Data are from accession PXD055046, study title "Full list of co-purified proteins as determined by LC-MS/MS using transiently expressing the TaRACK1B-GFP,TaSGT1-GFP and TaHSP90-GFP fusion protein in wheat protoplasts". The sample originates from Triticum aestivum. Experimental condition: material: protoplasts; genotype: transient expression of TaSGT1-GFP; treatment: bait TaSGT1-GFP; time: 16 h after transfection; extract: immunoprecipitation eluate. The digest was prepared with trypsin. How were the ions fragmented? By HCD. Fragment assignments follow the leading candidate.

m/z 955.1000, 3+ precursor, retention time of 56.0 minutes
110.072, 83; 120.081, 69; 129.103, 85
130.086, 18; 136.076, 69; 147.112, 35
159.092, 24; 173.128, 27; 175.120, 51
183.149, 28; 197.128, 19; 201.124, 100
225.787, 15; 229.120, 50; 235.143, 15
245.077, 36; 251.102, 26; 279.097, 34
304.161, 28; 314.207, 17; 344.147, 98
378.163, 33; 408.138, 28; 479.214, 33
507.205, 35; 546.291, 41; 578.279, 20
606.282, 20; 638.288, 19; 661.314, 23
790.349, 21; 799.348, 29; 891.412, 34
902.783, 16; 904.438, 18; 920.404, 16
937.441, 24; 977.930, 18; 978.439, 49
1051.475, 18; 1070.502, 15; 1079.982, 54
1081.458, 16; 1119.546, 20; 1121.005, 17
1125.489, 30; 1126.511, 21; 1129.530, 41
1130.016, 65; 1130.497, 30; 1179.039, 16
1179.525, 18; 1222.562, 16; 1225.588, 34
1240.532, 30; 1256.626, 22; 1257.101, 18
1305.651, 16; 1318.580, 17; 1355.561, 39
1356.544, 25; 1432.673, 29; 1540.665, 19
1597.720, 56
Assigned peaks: 175.12 y1 +R; 304.16 y2 +E; 546.29 y4 +LE; 661.31 y5 +D; 790.35 y6 +E; 891.41 y7 +T; 978.44 y8 +S; 1125.49 y9 +F; 1240.53 y10 +D; 1355.56 y11 +D; 1540.67 y13 +GK; 1597.72 y14 +G; 799.35 y14^2; 920.40 y16^2 +EL; 977.93 y17^2 +D; 1051.48 y18^2 +F; 1079.98 y19^2 +G; 1129.53 y20^2 +V; 1179.04 y21^2 +V; 229.12 b2 +VE; 344.15 b3 +D; 507.21 b4 +Y; 606.28 b5 +V; 1121.01 y20-NH3^2; 201.12 a2; 479.21 a4; 578.28 a5; 245.08 ED internal; 251.10 DY-CO internal; 279.10 DY internal; 378.16 DYV internal; 408.14 EDY internal; 120.08 F immonium; 136.08 Y immonium
Proposed sequence: VEDYVVGFDELGGKDDFSTEDLEER
Reliability: 0.99
Other candidates: n/a
Elemental formula: C124H183N29O49 | Mass error: +2.2 ppm | Matched intensity: 61% | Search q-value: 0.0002 | Neutral mass: 2862.278 Da | Order not fixed by the main ion series: V1-E2, E10-L11, G13-K14, L22-E23